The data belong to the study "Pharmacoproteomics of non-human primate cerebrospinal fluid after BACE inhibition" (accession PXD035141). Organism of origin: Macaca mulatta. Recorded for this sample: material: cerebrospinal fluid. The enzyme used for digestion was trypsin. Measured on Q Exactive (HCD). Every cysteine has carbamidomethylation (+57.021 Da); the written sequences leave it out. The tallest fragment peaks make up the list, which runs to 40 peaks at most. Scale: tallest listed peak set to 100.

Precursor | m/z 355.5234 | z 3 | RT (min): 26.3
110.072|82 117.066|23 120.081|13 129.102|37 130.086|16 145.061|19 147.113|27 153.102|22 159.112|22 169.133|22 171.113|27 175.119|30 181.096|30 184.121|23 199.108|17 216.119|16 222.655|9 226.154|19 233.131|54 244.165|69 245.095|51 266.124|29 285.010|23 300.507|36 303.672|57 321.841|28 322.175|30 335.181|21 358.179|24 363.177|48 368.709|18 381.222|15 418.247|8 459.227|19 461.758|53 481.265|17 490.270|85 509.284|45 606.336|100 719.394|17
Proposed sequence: TPM(+15.99)IPGAHPK [confident, 99%]
Modifications: oxidation on M3
Mass error: -0.1 ppm
Cleavages seen: 7 of 9
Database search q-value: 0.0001
Protein: Proline-rich transmembrane protein 3 (PRRT3, F7HJU3)
Order taken from the database: M3-I4, G6-A7
What each peak is:
| m/z | ion |
|---|---|
| 110.072 | H immonium |
| 129.102 | y1-H2O |
| 130.086 | y1-NH3 |
| 147.113 | y1 |
| 171.113 | a2 |
| 181.096 | b2-H2O |
| 199.108 | b2 |
| 226.154 | y2-H2O |
| 244.165 | y2 |
| 266.124 | int. GAH |
| 303.672 | y6^2+ |
| 321.841 | y9^3+ |
| 322.175 | y9^3+ isotope |
| 358.179 | int. PM(+15.99)I |
| 363.177 | int. PGAH |
| 381.222 | y3 |
| 459.227 | b4 |
| 509.284 | y5 |
| 606.336 | y6 |